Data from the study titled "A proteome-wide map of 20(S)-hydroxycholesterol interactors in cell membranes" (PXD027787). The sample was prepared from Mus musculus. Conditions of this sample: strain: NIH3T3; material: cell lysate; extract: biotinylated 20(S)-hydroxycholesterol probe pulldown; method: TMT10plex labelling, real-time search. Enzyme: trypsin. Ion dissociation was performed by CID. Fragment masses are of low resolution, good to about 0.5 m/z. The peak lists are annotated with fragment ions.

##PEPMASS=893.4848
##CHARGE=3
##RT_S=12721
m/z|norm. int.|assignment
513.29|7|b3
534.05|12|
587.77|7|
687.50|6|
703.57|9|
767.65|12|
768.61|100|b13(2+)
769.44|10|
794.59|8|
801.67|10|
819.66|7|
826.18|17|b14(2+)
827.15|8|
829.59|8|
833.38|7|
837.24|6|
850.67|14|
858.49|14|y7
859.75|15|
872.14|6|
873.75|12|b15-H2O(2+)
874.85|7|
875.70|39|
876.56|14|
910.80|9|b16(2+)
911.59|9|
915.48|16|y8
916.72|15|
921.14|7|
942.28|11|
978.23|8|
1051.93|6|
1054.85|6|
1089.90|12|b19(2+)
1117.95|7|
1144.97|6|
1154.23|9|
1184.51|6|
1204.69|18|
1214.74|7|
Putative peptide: [TMT6plex]-VIATGFADLGFDVDIGPLFQTPR (prob. 60%) or none of these (prob. 40%)
Observed mass: 2677.433 Da